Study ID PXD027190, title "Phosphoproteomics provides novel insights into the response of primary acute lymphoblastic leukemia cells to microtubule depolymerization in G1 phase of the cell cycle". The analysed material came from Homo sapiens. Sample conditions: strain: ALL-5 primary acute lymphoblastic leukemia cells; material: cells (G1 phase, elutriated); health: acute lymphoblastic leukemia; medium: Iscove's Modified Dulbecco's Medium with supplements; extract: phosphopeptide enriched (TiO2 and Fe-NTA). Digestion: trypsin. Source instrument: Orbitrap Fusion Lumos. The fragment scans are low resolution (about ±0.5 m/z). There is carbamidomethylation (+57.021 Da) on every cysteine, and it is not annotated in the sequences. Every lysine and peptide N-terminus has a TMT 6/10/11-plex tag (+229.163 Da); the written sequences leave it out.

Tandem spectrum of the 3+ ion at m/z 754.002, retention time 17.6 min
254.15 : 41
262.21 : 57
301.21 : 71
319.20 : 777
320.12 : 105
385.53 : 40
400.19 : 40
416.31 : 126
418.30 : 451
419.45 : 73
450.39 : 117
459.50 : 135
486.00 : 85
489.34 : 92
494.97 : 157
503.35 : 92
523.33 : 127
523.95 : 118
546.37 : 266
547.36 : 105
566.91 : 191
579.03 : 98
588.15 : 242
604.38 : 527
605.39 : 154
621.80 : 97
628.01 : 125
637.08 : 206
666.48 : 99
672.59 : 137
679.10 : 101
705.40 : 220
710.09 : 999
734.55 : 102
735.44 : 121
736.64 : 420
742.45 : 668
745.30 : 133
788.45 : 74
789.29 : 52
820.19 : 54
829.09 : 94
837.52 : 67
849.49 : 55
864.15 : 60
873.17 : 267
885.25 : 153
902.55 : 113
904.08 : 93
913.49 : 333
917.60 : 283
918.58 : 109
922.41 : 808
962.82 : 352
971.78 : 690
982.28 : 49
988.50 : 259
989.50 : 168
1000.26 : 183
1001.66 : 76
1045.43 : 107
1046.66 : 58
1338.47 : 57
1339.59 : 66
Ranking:
1) SVSTPSEAGSQDS(+79.97)GDGAVGSR 98%
Modified residues: phosphorylation on S13 | Elemental formula: C83[13C]4H144N26[15N]O41P | Theoretical neutral mass: 2258.9855 Da | Share of listed intensity explained: 53% | Bond coverage: 14 of 20 | Species: Homo sapiens | Order taken from the database: S1-V2, P5-S6, Q11-D12, S13-D15, S20-R21
Labelled peaks:
| m/z | ion |
|---|---|
| 262.21 | y2 |
| 301.21 | y3-H2O |
| 319.20 | y3 |
| 400.19 | y4-H2O |
| 416.31 | b2 |
| 418.30 | y4 |
| 419.45 | y4+i |
| 489.34 | y5 |
| 494.97 | b8^2 |
| 503.35 | b3 |
| 523.33 | b9^2 |
| 546.37 | y6 |
| 547.36 | y6+i |
| 566.91 | b10^2 |
| 604.38 | b4 |
| 605.39 | b4+i |
| 621.80 | b11-H2O^2 |
| 637.08 | y13^2 |
| 672.59 | y14^2 |
| 736.64 | y15^2 |
| 788.45 | b6 |
| 829.09 | y17^2 |
| 837.52 | b16-H3PO4^2 |
| 873.17 | b17-H3PO4^2 |
| 885.25 | y9 |
| 917.60 | b7 |
| 918.58 | b7+i |
| 971.78 | b18^2 |
| 988.50 | b8 |
| 989.50 | b8+i |
| 1000.26 | b19^2 or y10 |
| 1045.43 | b9 |